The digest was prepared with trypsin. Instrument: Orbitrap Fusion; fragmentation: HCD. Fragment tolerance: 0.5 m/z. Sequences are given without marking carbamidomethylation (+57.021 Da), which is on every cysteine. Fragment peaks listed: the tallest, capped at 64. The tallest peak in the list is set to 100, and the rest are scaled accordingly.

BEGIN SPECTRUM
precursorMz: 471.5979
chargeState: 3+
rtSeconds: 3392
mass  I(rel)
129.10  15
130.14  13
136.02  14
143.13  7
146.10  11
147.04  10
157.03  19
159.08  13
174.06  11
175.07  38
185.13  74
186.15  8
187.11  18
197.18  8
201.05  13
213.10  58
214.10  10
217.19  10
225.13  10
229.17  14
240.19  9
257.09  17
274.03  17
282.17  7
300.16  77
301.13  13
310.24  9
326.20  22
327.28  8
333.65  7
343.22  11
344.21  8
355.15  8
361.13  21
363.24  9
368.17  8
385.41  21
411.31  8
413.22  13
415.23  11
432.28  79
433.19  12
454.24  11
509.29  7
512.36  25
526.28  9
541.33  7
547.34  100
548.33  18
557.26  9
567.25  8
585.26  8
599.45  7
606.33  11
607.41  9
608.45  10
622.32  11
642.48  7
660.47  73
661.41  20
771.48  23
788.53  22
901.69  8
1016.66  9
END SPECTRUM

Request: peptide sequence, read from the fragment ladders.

Precursor m/z = 471.5979, charge = 3+, neutral mass = 1411.772 Da.

Start at 19.018 (water plus a proton) and follow the y series from the C-terminus:
y1 175.07: +156.05 = R
y? 361.13: +186.06 = a gap consistent with W, or A + D, or E + G, or S + V
y? 432.28: +71.15 = A
y? 547.34: +115.06 = D
y? 660.47: +113.13 = L/I
y? 788.53: +128.06 = K/Q
y? 901.69: +113.16 = L/I
y? 1016.66: +114.97 = D
Step from the final y ion to the whole peptide (MH+): 396.12 = a gap, not read here

b series, read from the N-terminus, starting from a proton (1.007):
b2 213.10: +212.09 = a gap consistent with D + P, or L/I + V
b3 300.16: +87.06 = S
b5 512.36: +212.20 = a gap consistent with D + P, or L/I + V

From b 300.16, y 1016.66 and the neutral mass: 96.97 = P

The steps fix [212.09 Da]SPDL(K/Q)LDA[186.06 Da]R, where a mass stands for residues that they leave open. I and L are not distinguished.

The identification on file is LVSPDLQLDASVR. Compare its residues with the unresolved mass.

LV accounts for the 212.09 gap (calc. 212.152).
SV accounts for the 186.06 gap (calc. 186.100).
Total: 1411.767 Da calculated, 1411.772 Da from the precursor.

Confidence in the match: almost certain, 99%
Ions assigned:
175.07  y1
361.13  y3
432.28  y4
547.34  y5
660.47  y6
788.53  y7
901.69  y8
1016.66  y9
557.26  y10^2
213.10  b2
300.16  b3
512.36  b5
157.03  y1-H2O
343.22  y3-H2O
415.23  y4-NH3
282.17  b3-H2O
368.17  b7-H2O^2
185.13  a2
274.03  y2 or y5^2
433.19  y4 iso1
548.33  y5 iso1
661.41  y6 iso1